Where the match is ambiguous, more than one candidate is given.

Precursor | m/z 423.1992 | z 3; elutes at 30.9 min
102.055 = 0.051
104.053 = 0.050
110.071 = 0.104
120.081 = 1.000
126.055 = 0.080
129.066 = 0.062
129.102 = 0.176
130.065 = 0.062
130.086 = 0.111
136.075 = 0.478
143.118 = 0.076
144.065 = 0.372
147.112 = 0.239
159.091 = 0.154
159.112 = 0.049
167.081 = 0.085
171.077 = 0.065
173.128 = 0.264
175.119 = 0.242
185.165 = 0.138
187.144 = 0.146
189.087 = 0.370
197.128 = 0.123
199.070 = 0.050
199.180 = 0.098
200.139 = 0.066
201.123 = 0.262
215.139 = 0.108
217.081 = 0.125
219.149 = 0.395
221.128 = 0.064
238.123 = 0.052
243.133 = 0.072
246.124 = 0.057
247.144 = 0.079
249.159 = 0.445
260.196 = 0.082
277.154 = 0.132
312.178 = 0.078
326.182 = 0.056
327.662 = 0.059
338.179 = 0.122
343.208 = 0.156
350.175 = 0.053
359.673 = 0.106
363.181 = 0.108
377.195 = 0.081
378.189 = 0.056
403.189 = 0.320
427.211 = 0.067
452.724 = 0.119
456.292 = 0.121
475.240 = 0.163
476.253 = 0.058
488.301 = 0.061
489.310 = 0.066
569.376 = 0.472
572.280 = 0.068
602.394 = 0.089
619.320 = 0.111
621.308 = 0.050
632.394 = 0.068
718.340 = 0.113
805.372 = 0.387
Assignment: DTFVSGWHYR (firm)
Modified residues: none
Elemental formula: C59H78N16O16
Matched intensity: 40%
Backbone bonds with an ion: 7 of 9
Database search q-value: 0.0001
Precursor neutral mass: 1266.576 Da
Ions assigned: immonium H = 110.071; immonium F = 120.081; immonium Y = 136.075; immonium W = 159.091; y1 = 175.119; a2 = 189.087; b2-H2O = 199.070; b2 = 217.081; y3++ = 238.123; y2 = 338.179; y5++ = 359.673; y6++ = 403.189; y7++ = 452.724; y3 = 475.240; y5 = 718.340; y6 = 805.372

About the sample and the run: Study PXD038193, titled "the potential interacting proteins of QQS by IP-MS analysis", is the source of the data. Organism(s): Arabidopsis thaliana. The sample: material: anthers; time: flower stage 12-15; genotype: QQS overexpression (35S:QQS-Flag); extract: anti-FLAG immunoprecipitation. Enzymatic digestion was performed using trypsin. Spectra were recorded on LTQ using HCD fragmentation.